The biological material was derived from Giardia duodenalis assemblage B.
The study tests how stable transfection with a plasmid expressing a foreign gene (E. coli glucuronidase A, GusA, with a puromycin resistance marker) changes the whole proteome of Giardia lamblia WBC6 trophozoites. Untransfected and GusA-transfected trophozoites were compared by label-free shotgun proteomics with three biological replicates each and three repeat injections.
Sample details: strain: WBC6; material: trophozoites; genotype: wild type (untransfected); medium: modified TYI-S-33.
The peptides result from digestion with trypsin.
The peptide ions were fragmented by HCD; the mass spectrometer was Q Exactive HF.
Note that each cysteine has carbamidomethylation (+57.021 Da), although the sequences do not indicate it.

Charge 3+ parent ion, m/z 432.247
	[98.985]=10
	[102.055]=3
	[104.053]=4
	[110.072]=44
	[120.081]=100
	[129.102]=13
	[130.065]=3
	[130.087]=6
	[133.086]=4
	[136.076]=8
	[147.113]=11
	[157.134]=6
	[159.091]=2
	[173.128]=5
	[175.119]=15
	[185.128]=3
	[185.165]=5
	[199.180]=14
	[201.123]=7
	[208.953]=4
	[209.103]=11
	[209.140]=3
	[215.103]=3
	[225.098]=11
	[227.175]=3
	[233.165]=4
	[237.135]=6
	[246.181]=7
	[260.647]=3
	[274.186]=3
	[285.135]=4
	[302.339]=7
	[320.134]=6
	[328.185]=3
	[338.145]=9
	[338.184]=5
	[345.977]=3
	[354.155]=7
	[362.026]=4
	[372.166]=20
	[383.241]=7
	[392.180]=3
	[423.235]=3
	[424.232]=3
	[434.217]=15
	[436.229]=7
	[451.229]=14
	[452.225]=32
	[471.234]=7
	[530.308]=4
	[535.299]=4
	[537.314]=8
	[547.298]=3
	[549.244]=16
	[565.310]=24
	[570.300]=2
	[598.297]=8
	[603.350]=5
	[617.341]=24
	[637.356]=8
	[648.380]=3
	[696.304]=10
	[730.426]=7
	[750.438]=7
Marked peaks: 120.081: F immonium, 110.072: H immonium, 452.225: b(4), 617.341: y(5), 565.310: b(5), 372.166: int(SFH), 434.217: b(4)-H2O, 199.180: int(IL-CO), 129.102: y(1)-H2O, 225.098: b(2), 147.113: y(1), 537.314: a(5), 354.155: int(SFH-H2O), 383.241: y(3), 471.234: int(SFHV), 730.426: y(6), 201.123: int(SI), 246.181: y(2), 237.135: int(HV), 130.087: y(1)-NH3, 338.184: b(3), 173.128: int(SI-CO), 285.135: int(FH), 530.308: y(4), 547.298: b(5)-H2O, 424.232: a(4), 209.140: int(HV-CO), 227.175: int(IL)
Putative peptide: HSINILSFHVK
Assignment confidence: almost certain
Modified residues: none
Theoretical neutral mass: 1293.7194 Da
Explained intensity: 65%
Bond coverage: 9 of 10
Organism: Giardia duodenalis
Stretches of unproven order: H1-S2